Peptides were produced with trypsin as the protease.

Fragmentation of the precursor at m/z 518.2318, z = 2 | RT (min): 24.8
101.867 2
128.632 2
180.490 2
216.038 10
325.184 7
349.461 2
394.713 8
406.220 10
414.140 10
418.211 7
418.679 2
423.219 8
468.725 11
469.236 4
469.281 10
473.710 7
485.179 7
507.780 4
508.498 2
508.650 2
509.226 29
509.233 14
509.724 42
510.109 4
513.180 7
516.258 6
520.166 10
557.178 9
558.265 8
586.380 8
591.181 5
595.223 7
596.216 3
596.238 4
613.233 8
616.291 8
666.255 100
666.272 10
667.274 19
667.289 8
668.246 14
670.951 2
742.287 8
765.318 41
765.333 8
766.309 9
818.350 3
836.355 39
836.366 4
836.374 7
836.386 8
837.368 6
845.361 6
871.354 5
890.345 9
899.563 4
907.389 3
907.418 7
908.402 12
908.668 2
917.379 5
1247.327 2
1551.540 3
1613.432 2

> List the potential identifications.
QAAVY(ph)FEK
Conf.: very strong, 98%

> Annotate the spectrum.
{"216.038": "imm Y(ph)", "414.140": "internal AVY(ph)", "418.679": "y_6(2+)", "423.219": "y_3", "469.236": "p-H3PO4(2+)", "485.179": "internal AAVY(ph)", "509.226": "p-H2O(2+)", "595.223": "b_5-H2O", "596.216": "b_5-NH3", "613.233": "b_5", "666.255": "y_4", "742.287": "b_6-H2O", "765.318": "y_5", "818.350": "y_6-H2O", "836.355": "y_6", "907.389": "y_7"}

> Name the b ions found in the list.
b5.